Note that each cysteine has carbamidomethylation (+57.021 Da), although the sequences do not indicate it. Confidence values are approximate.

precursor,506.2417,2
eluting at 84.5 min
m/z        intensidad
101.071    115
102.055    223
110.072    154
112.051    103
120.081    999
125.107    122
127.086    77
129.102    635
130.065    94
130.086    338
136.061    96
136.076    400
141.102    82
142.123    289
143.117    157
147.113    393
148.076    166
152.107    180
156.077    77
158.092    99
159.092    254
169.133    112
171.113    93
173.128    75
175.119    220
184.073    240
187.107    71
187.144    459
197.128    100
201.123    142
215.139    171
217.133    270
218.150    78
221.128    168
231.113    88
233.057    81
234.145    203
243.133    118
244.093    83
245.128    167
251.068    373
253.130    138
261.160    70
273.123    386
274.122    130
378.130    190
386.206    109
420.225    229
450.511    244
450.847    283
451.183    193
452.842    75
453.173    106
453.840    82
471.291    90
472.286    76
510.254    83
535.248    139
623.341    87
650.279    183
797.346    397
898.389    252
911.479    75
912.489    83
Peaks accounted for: y1 +K = 147.113; y2 +S = 234.145; y3 +W = 420.225; y4 +D = 535.248; y5 +D = 650.279; y6 +F = 797.346; y7 +T = 898.389; b2 +LT = 215.139; y1-18 = 129.102; y1-17 = 130.086; b2-18 = 197.128; a2 = 187.144; int FDD = 378.130; immonium F = 120.081; immonium W = 159.092
Rank 1: LTFDDWSK, probability 0.99
Mods: none
Formula: C47H66N10O15
Calculated mass: 1010.4709 Da
Error: -2.0 ppm
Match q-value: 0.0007
Measured neutral mass: 1010.469 Da
Order taken from the database: none

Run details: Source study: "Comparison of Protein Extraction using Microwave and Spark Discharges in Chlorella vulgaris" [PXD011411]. The biological material was derived from Chlorella vulgaris. The peptides come from proteins digested with trypsin. Instrument: Q Exactive; fragmentation: HCD.